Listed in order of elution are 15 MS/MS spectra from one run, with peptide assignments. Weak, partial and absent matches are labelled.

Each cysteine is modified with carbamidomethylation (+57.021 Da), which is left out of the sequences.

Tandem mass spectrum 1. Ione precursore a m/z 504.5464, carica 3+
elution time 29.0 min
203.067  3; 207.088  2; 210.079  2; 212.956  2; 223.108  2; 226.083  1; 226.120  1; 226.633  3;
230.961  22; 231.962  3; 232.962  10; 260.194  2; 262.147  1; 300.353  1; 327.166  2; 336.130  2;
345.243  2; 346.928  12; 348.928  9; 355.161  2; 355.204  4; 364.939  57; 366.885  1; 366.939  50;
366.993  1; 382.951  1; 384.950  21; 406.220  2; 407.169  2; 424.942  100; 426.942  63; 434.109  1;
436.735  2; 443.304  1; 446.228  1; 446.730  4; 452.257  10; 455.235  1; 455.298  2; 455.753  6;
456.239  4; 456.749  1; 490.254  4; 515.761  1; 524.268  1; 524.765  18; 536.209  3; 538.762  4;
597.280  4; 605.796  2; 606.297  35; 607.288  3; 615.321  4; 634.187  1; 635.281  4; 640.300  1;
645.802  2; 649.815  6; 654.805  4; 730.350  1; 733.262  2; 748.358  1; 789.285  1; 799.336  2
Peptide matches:
- DSYS[Phospho]SR[Label:13C(6)]DYPSSR[Label:13C(6)]: 80%
- something unlisted: 20%
Neutral mass: 1510.617 Da
Assigned peaks: 606.297 y10-98^2, 524.765 y9-98^2, 452.257 y4, 649.815 y11-98^2, 615.321 y5, 490.254 y8^2, 355.204 y3, 203.067 b2, 226.633 y4^2, 799.336 b7-98, 730.350 y6

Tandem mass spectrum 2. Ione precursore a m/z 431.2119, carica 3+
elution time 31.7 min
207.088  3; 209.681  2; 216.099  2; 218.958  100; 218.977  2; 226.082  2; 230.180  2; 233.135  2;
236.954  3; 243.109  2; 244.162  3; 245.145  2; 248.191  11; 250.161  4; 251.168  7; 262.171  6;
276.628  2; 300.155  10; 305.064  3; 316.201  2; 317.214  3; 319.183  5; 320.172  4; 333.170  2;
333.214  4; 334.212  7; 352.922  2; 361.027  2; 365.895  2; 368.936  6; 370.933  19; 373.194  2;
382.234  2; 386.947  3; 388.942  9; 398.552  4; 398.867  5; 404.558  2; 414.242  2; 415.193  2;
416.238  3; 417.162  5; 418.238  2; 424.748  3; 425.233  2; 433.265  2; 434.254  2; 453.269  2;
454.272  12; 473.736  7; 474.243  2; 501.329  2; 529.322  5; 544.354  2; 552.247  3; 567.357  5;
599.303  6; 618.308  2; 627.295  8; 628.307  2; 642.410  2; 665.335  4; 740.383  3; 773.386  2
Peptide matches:
- SR[Label:13C(6)]S[Phospho]PIIHS[Phospho]PK[Label:2H(4)]: 98%
Precursor mass error: +0.5 ppm; Taxon: Homo sapiens; Neutral mass: 1290.614 Da; Order not fixed by the main ion series: S1-R2, P4-I5, P9-K10
Assigned peaks: 454.272 y4-98, 248.191 y2, 627.295 b5, 473.736 b8-98^2, 599.303 a5, 417.162 b3, 529.322 b5-98, 567.357 y5-98, 319.183 b3-98, 398.552 precursor-98^3, 665.335 y5, 250.161 b2, 416.238 b4-98, 740.383 b6, 552.247 y4, 317.214 y3-98, 230.180 y2-18, 276.628 y4^2, 642.410 b6-98, 233.135 b2-17, 333.170 y5^2, 415.193 y3

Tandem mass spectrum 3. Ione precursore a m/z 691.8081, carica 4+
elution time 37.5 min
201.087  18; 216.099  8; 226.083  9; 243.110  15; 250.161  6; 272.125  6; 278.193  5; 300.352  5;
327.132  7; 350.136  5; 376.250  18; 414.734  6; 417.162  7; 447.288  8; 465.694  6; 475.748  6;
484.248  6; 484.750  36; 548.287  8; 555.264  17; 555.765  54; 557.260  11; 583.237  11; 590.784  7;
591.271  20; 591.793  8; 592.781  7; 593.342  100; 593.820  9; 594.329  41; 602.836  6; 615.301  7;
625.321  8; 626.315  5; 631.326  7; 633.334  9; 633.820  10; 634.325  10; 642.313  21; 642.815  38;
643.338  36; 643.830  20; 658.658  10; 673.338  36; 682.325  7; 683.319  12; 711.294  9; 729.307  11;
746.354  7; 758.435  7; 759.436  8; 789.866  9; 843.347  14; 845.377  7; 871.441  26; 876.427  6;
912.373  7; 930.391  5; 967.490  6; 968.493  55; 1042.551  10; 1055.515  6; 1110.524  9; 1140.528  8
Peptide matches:
- SR[Label:13C(6)]S[Phospho]PSQNSQQSFDSSSPPTPQCHK[Label:2H(4)]: 95%
Precursor mass error: +2.9 ppm; Taxon: Homo sapiens; Neutral mass: 2763.203 Da; Order not fixed by the main ion series: S1-R2, P4-Q6, F12-D13, P18-T19, P20-K24
Assigned peaks: 968.493 y8, 484.750 y8^2, 673.338 y5, 871.441 y7, 843.347 b7, 729.307 b6, 583.237 b5-18, 711.294 b6-18, 789.866 y14^2, 845.377 y15-17^2, 417.162 b3, 912.373 b8-18, 615.301 y11^2, 746.354 y13^2, 631.326 b6-98, 272.125 int(SSP), 1055.515 y9, 465.694 b8^2, 475.748 y8-18^2, 250.161 b2, 930.391 b8, 350.136 int(SFD)

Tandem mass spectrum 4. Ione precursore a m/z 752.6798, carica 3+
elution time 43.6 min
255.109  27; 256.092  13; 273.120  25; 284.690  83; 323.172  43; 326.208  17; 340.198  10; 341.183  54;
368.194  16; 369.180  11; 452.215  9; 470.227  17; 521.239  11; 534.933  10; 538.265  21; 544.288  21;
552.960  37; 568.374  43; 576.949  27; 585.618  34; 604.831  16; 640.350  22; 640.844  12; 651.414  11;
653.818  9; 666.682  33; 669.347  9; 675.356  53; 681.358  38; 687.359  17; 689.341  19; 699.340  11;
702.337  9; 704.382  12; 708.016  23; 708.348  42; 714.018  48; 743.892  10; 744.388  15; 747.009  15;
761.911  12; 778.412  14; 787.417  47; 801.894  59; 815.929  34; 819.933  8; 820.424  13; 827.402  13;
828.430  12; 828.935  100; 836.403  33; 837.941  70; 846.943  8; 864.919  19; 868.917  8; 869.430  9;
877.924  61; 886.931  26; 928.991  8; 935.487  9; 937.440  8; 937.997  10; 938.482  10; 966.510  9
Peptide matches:
- QGSITS[Phospho]PQANEQSVT[Phospho]PQR[Label:13C(6)]R[Label:13C(6)]: 95%
- QGSITS[Phospho]PQANEQS[Phospho]VTPQR[Label:13C(6)]R[Label:13C(6)]: 5%
The peaks do not settle the modification site.
Precursor mass error: +1.8 ppm; Taxon: Homo sapiens; Neutral mass: 2255.018 Da; Order not fixed by the main ion series: Q1-S3, I4-S6, P7-Q8, N10-Q12, S13-T15, P16-R19
Assigned peaks (first sequence): 284.690 y4^2, 801.894 y13^2, 568.374 y4, 836.403 y14-98^2, 255.109 b3-18, 886.931 y15-98^2, 273.120 b3, 640.350 y11-98^2, 689.341 y11^2, 326.208 y5-98^2, 470.227 b5-17, 604.831 y10-98^2, 368.194 b4-18, 747.009 precursor-17^3, 256.092 b3-17, 704.382 y12-98^2, 369.180 b4-17, 651.414 y5-98, 935.487 y7, 653.818 y10^2

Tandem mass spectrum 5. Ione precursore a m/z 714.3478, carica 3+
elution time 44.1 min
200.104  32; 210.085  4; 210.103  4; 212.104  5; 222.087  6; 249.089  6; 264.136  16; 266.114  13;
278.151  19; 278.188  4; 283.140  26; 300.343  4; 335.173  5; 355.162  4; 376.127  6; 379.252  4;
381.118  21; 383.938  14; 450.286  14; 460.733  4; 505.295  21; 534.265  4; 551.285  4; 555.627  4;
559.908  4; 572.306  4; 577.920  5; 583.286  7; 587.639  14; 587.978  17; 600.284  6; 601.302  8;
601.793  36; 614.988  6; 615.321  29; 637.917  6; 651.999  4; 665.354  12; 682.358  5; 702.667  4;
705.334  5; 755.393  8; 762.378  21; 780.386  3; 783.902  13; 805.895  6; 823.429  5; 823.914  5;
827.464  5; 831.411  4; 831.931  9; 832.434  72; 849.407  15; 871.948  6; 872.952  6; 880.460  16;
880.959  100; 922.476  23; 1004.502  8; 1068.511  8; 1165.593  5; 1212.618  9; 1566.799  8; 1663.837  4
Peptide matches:
- AQT[Phospho]PPGPSLSGSK[Label:2H(4)]SPCPQEK[Label:2H(4)]: 90%
Precursor mass error: +4.9 ppm; Taxon: Homo sapiens; Neutral mass: 2140.022 Da; Order not fixed by the main ion series: A1-Q2, P7-L9, S10-K13, P15-C16, P17-K20
Assigned peaks: 880.959 y17^2, 832.434 y16^2, 200.104 b2, 283.140 b3-98, 922.476 y18-98^2, 381.118 b3, 505.295 y4, 762.378 y6, 587.978 y17^3 M+1, 849.407 y7, 587.639 y17^3, 783.902 y15^2, 1212.618 y11, 755.393 y14^2, 1566.799 y15, 376.127 int(T[Phospho]PP), 871.948 y17-18^2, 823.429 y16-18^2, 823.914 y16-17^2, 534.265 b6-98, 1663.837 y16, 355.162 int(PQE), 831.411 y7-18

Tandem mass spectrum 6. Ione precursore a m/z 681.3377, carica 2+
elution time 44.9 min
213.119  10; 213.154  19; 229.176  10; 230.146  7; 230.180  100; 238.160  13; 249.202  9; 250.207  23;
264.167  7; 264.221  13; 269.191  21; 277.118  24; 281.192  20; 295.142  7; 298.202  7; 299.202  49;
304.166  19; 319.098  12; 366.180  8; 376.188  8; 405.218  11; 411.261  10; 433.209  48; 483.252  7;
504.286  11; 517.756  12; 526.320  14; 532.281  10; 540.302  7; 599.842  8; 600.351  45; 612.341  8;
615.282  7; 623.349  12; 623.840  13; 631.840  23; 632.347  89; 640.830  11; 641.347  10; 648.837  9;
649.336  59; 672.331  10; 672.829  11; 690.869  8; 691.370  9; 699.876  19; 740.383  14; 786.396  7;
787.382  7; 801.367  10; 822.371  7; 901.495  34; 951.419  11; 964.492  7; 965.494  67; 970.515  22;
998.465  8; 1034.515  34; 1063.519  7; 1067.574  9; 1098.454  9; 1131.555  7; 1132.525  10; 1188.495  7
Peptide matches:
- K[Label:2H(4)]PS[Phospho]PQAEEM[Oxidation]LK[Label:2H(4)]: 99%
Precursor mass error: +4.3 ppm; Taxon: Homo sapiens; Neutral mass: 1360.661 Da; Order not fixed by the main ion series: P4-Q5, A6-E7, L10-K11
Assigned peaks: 230.180 b2, 632.347 precursor-98^2, 965.494 y8, 649.336 precursor-64^2, 299.202 b3-98, 901.495 y8-64, 1034.515 y9-98, 213.154 b2-17, 740.383 y6, 264.221 y2, 517.756 y9-98^2, 951.419 b8, 672.829 precursor-17^2, 411.261 y3, 672.331 precursor-18^2, 1098.454 b9, 540.302 y4, 483.252 y8^2, 1131.555 y10-98, 822.371 b7, 615.282 y10^2

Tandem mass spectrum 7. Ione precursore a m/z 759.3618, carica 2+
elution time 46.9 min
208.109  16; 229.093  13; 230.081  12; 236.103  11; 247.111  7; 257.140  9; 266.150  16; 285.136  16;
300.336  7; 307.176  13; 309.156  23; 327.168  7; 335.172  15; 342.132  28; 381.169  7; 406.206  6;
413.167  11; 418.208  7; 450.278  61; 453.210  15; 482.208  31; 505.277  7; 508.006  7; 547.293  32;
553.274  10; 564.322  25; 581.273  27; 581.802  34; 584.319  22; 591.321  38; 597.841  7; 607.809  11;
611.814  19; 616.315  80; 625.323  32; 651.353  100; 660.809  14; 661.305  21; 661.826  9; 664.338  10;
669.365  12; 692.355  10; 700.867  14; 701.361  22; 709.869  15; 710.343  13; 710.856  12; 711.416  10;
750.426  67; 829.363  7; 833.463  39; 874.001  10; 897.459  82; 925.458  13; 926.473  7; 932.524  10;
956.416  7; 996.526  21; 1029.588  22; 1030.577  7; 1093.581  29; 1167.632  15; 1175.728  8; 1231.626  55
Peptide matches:
- VASS[Phospho]PVM[Oxidation]VSNPATR[Label:13C(6)]: 95%
Precursor mass error: +2.5 ppm; Taxon: Homo sapiens; Neutral mass: 1516.709 Da; Order not fixed by the main ion series: V1-S4, P11-R14
Assigned peaks: 651.353 y6, 897.459 y8, 750.426 y7, 450.278 y4, 833.463 y8-64, 581.802 y11-98^2, 547.293 y10^2, 625.323 y12-98^2, 1093.581 y10, 564.322 y5, 1029.588 y10-64, 996.526 y9, 932.524 y9-64, 327.168 b4-98

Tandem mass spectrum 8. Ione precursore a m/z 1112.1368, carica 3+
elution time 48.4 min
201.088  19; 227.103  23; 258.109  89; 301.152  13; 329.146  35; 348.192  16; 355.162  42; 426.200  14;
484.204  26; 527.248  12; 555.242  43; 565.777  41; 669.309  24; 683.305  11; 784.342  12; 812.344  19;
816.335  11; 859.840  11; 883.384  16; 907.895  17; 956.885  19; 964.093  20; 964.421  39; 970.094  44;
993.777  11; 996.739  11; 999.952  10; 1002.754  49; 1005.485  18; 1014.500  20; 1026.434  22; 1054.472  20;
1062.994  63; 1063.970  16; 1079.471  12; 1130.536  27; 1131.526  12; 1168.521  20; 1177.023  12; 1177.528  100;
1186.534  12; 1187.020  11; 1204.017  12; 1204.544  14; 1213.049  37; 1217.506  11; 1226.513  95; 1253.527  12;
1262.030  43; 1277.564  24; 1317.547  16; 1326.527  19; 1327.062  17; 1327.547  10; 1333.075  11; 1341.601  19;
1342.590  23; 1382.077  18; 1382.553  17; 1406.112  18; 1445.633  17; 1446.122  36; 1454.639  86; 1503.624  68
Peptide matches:
- GAEAPEQEAPEEALGHSSCSS[Phospho]PSR[Label:13C(6)]DCQAER[Label:13C(6)]: 70%
- GAEAPEQEAPEEALGHS[Phospho]SCSSPSR[Label:13C(6)]DCQAER[Label:13C(6)]: 10%
- GAEAPEQEAPEEALGHSS[Phospho]CSSPSR[Label:13C(6)]DCQAER[Label:13C(6)]: 10%
- GAEAPEQEAPEEALGHSSCS[Phospho]SPSR[Label:13C(6)]DCQAER[Label:13C(6)]: 10%
The peaks do not settle the modification site.
Taxon: Homo sapiens; Neutral mass: 3333.389 Da
Assigned peaks (first sequence): 1177.528 y21-98^2, 1226.513 y21^2, 258.109 b3, 1454.639 y26-98^2, 1503.624 y26^2, 555.242 b6, 1262.030 y22^2, 355.162 int(PEQ), 565.777 y9^2, 1213.049 y22-98^2, 329.146 b4, 1130.536 y9, 484.204 int(PEQE), 669.309 y5, 1277.564 y23-98^2, 227.103 int(PE), 1026.434 y27^3, 201.088 int(AE), 812.344 b8, 956.885 y16^2, 1341.601 y24-98^2, 1382.077 y24-17^2, 1406.112 y25-98^2, 907.895 y16-98^2, 1317.547 y23-18^2, 883.384 b9, 426.200 b5, 301.152 a4, 1079.471 precursor-98^3, 784.342 y6, 527.248 a6, 1253.527 y22-17^2, 683.305 b7, 1217.506 y21-18^2, 859.840 y14^2, 999.952 y18-98^2

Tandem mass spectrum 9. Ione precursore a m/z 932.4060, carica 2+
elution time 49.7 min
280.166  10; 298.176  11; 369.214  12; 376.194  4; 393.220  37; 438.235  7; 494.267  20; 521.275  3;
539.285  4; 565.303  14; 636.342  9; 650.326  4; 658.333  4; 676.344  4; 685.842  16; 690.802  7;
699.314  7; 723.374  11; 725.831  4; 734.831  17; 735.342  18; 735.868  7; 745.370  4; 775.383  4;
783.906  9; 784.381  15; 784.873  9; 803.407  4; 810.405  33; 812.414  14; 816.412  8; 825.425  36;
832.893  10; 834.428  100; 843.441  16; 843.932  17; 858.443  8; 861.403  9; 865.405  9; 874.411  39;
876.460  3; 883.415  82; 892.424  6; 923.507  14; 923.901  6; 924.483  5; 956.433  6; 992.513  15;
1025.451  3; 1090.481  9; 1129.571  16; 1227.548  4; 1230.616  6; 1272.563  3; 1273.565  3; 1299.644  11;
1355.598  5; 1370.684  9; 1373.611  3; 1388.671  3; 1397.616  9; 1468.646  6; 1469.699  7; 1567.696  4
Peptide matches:
- TPVAS[Phospho]THS[Phospho]ISSAATPDR[Label:13C(6)]: 95%
Precursor mass error: +3.6 ppm; Taxon: Homo sapiens; Neutral mass: 1862.797 Da; Order not fixed by the main ion series: T1-V3, S5-T6, S8-I9, P15-R17
Assigned peaks: 883.415 precursor-98^2, 393.220 y3, 810.405 y8, 494.267 y4, 734.831 y14-98^2, 1129.571 y11-98, 992.513 y10-98, 565.303 y5, 369.214 b4, 723.374 y7, 298.176 b3, 832.893 y16-98^2, 280.166 b3-18, 1397.616 y13-98, 636.342 y6, 1090.481 y10, 699.314 y13-98^2, 438.235 b5-98, 1468.646 y14-98, 1230.616 y12-98, 956.433 b9-98, 376.194 y3-17, 539.285 b6-98, 676.344 b7-98, 1227.548 y11, 1273.565 b13-98 M+1, 1272.563 b13-98, 1373.611 b14-98

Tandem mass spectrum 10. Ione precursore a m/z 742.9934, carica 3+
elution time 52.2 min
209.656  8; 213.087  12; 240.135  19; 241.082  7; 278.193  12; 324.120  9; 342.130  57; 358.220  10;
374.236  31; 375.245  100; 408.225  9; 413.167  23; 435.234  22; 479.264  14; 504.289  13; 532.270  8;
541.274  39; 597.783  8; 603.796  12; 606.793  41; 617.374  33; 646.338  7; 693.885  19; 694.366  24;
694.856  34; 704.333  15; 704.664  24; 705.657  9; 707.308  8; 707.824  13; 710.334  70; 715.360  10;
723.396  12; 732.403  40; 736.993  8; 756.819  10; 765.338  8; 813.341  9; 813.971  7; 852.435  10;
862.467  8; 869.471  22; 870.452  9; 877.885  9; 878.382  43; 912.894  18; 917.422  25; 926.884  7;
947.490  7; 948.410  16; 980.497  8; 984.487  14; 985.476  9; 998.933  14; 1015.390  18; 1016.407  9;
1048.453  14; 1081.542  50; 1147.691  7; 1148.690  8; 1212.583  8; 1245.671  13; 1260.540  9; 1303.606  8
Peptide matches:
- K[Label:2H(4)]TAS[Phospho]PEDSDMPDHDLEPPR[Label:13C(6)]: 98%
Precursor mass error: +1.7 ppm; Taxon: Homo sapiens; Neutral mass: 2225.958 Da; Order not fixed by the main ion series: K1-S4, P5-E6, S8-D9, P18-R19
Assigned peaks: 375.245 y3, 710.334 precursor-98^3, 342.130 int(PED), 1081.542 y9, 878.382 y15^2, 606.793 y10^2, 732.403 y6, 541.274 y9^2, 617.374 y5, 374.236 b4-98, 917.422 b9-98, 435.234 y7^2, 1015.390 b9, 912.894 y16-98^2, 948.410 y17-98^2, 1048.453 b10-98, 984.487 y8, 998.933 y18-98^2, 707.824 y12^2, 504.289 y4, 278.193 y2, 213.087 int(PD), 852.435 y7-17, 715.360 b7-98, 756.819 b14-98^2, 358.220 y3-17, 1260.540 b12-98, 877.885 b16-98^2, 324.120 int(PED-18), 813.341 b7, 736.993 precursor-18^3, 532.270 y9-18^2, 1212.583 y10, 765.338 y13^2

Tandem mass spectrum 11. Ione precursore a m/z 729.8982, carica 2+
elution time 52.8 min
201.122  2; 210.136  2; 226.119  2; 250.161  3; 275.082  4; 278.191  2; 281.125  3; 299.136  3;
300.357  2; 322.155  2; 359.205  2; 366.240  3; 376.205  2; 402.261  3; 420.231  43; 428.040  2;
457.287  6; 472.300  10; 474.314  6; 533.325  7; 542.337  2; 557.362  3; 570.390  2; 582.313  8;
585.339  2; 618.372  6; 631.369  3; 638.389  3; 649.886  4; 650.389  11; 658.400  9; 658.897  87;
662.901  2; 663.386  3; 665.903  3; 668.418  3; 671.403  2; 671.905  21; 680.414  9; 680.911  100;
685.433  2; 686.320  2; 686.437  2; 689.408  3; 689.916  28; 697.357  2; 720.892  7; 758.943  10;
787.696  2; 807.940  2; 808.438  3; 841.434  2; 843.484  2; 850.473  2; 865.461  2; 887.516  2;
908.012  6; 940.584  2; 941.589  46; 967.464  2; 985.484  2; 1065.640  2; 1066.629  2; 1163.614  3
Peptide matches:
- R[Label:13C(6)]STS[Phospho]PIIGSPPVR[Label:13C(6)]: 30%
- something unlisted: 70%
Neutral mass: 1457.782 Da
Assigned peaks: 680.911 precursor-98^2, 941.589 y9, 420.231 b4-98, 720.892 precursor-18^2, 457.287 y4-17, 618.372 y6, 474.314 y4, 250.161 b2, 967.464 b9-18, 841.434 b7, 985.484 b9

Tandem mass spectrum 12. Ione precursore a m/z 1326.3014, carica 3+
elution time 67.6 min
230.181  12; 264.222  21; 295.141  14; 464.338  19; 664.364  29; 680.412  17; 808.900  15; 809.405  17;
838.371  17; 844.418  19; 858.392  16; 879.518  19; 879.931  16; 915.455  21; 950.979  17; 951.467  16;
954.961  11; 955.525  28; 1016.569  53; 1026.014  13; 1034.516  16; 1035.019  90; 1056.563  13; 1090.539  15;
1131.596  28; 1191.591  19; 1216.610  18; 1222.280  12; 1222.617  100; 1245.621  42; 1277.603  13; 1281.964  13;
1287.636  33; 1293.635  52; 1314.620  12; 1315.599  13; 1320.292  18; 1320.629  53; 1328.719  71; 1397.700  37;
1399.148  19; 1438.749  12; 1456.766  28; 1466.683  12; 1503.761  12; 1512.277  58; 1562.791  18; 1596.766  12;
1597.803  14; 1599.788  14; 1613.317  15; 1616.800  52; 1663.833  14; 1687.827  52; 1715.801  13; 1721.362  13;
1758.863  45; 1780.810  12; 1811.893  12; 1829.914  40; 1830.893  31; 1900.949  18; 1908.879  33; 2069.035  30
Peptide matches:
- GSS[Phospho]PQNTTTPK[Label:2H(4)]PSVEGQQPAAAAACEPVDHAQSESILK[Label:2H(4)]: 75%
- GS[Phospho]SPQNTTTPK[Label:2H(4)]PSVEGQQPAAAAACEPVDHAQSESILK[Label:2H(4)]: 20%
The peaks do not settle the modification site.
Taxon: Homo sapiens; Neutral mass: 3975.882 Da
Assigned peaks (first sequence): 1222.617 y35^3, 1035.019 y20^2, 1512.277 y29^2, 1016.569 y9, 1320.629 precursor-17^3, 1687.827 y15, 1616.800 y14, 1293.635 precursor-98^3, 1758.863 y16, 1829.914 y17, 1397.700 y27^2, 1908.879 b18, 2069.035 y20, 664.364 y12^2, 1131.596 y10, 1456.766 y13, 915.455 y17^2, 264.222 y2, 464.338 y4, 879.518 y8, 1191.591 y23^2, 844.418 y15^2, 1562.791 y30^2, 1900.949 y18, 1320.292 precursor-18^3, 680.412 y6, 950.979 y18^2, 809.405 y14^2 M+1, 879.931 y16^2, 1613.317 y31^2, 808.900 y14^2, 1090.539 y21-17^2, 1663.833 y32^2, 1026.014 y20-18^2, 1811.893 y17-18, 1503.761 y29-17^2, 1438.749 y13-18, 1780.810 b17, 230.181 int(PK[Label:2H(4)]), 1466.683 b14

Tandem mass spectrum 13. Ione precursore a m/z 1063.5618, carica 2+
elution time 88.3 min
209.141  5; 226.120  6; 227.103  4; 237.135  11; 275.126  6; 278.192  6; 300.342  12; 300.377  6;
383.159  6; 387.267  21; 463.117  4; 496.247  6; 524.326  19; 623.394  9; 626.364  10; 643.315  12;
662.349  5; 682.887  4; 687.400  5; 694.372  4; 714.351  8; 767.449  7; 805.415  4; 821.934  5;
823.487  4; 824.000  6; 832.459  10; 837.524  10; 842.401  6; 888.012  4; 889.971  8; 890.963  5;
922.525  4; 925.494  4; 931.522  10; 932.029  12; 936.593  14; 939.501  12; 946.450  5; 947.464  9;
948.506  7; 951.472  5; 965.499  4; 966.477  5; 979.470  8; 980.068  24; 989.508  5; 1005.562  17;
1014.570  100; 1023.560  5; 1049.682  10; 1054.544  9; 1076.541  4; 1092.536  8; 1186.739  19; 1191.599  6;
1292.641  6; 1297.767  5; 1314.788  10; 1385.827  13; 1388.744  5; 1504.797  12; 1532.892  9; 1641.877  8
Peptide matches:
- S[Phospho]PSELFAQHIVTIVHHVK[Label:2H(4)]: 95%
Precursor mass error: +3.2 ppm; Taxon: Homo sapiens; Neutral mass: 2125.109 Da; Order not fixed by the main ion series: T12-I13, H16-K18
Assigned peaks: 1014.570 precursor-98^2, 980.068 y17^2, 387.267 y3, 1186.739 y10, 524.326 y4, 936.593 y8, 1385.827 y12, 1504.797 b14-98, 932.029 y16^2 M+1, 643.315 b6-98, 939.501 b17-98^2, 237.135 int(VH), 837.524 y7, 1314.788 y11, 1049.682 y9, 931.522 y16^2, 623.394 y5, 1532.892 y13, 1054.544 precursor-18^2, 1092.536 b10-98, 889.971 b16-98^2, 979.470 b9-98, 714.351 b7-98, 1641.877 b15-98, 496.247 b5-98, 842.401 b8-98, 383.159 b4-98, 275.126 int(HH), 1191.599 b11-98, 1292.641 b12-98, 1297.767 y11-17, 209.141 int(VH-28), 888.012 y15^2, 823.487 y14^2, 922.525 y16-18^2, 463.117 b4-18

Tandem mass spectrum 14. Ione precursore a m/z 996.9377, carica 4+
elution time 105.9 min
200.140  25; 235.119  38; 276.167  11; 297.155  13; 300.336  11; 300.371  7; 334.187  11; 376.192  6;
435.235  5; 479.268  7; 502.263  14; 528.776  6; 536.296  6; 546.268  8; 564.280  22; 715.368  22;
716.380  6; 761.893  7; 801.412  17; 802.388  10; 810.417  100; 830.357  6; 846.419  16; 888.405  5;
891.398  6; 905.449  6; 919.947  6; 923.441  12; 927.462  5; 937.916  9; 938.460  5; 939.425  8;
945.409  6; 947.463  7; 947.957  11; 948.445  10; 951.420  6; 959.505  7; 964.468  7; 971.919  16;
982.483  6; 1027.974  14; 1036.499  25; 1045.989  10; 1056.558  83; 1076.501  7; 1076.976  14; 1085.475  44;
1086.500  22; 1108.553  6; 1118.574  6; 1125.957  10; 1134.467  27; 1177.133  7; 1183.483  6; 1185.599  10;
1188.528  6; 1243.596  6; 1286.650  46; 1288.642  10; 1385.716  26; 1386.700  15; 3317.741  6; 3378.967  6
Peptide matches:
- NIS[Phospho]AGS[Phospho]LGSLLGHHHGQGAES[Phospho]DPHVTEPLMGGVPETR: 25%
- NIS[Phospho]AGSLGS[Phospho]LLGHHHGQGAES[Phospho]DPHVTEPLMGGVPETR: 25%
- NIS[Phospho]AGS[Phospho]LGS[Phospho]LLGHHHGQGAESDPHVTEPLMGGVPETR: 20%
- NISAGS[Phospho]LGS[Phospho]LLGHHHGQGAES[Phospho]DPHVTEPLMGGVPETR: 10%
- something unlisted: 20%
The peaks do not settle the modification site.
Taxon: Homo sapiens; Neutral mass: 3983.722 Da
Assigned peaks (first sequence): 810.417 y15^2, 1056.558 y10, 1286.650 y12, 235.119 int(PH), 1134.467 b22-98^2, 1385.716 y13, 200.140 a2, 564.280 int(PHVTE), 715.368 y7, 801.412 y15-18^2, 846.419 y8, 502.263 y4, 297.155 b3-98, 276.167 y2, 334.187 int(PHV), 1185.599 y11, 1125.957 b21^2, 761.893 y14^2, 959.505 y9, 951.420 y17^2, 528.776 y10^2, 435.235 int(PHVT)

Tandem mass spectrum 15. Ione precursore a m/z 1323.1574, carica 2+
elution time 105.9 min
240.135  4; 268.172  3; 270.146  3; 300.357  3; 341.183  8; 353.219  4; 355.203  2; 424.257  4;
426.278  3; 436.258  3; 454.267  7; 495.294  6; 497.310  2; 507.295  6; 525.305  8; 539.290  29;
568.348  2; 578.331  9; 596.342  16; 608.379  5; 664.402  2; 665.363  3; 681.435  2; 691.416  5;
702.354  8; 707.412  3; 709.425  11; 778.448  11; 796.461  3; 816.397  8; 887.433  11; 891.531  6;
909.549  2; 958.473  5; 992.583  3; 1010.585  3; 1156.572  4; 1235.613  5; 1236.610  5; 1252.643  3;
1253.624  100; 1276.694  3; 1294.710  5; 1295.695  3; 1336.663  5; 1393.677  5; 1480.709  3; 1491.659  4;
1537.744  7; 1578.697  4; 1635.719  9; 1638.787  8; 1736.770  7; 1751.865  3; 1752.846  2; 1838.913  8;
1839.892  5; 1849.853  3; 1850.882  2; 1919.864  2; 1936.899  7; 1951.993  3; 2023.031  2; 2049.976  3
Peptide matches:
- TPAALAALSLTGSGT[Phospho]PPTAANYPSSSR[Label:13C(6)]: 98%
Precursor mass error: +6.1 ppm; Taxon: Homo sapiens; Neutral mass: 2644.300 Da; Order not fixed by the main ion series: T1-A3, G14-T15, P17-T18, P23-S24, S26-R27
Assigned peaks: 1253.624 y12, 539.290 y5, 596.342 b7, 709.425 b8, 778.448 b9-18, 887.433 y8, 1635.719 y16, 578.331 b7-18, 525.305 b6, 1638.787 y17-98, 702.354 y6, 1838.913 y19-98, 816.397 y7, 341.183 b4, 1537.744 y16-98, 1736.770 y17, 1936.899 y19, 454.267 b5, 891.531 b10-18, 495.294 int(PAALAA), 507.295 b6-18, 958.473 y9, 1393.677 y14-98, 1336.663 y13-98, 1294.710 b15-98, 1236.610 y12-17, 1235.613 y12-18, 691.416 b8-18, 424.257 int(PAALA), 353.219 int(PAAL), 1156.572 y11, 240.135 int(PAA), 1578.697 y15, 1491.659 y14, 1849.853 y18, 1751.865 y18-98, 1010.585 b11, 436.258 b5-18, 796.461 b9, 270.146 b3, 992.583 b11-18, 1480.709 y15-98, 2049.976 y20, 1951.993 y20-98, 268.172 y2, 2023.031 y21-98, 355.203 y3, 909.549 b10, 497.310 a6, 568.348 a7, 1919.864 y19-17, 681.435 a8

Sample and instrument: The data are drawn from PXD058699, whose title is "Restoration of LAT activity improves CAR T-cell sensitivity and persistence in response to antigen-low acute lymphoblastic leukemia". The sample comes from Homo sapiens. Experimental condition: strain: Jurkat (CD22BBz CAR clone) co-incubated with NALM6; material: cells; time: 15 min co-incubation; extract: phosphopeptides (TiO2 and Fe-NTA enrichment); fraction: high pH fraction 11. The protease used was trypsin. Setup: Q Exactive HF-X, HCD.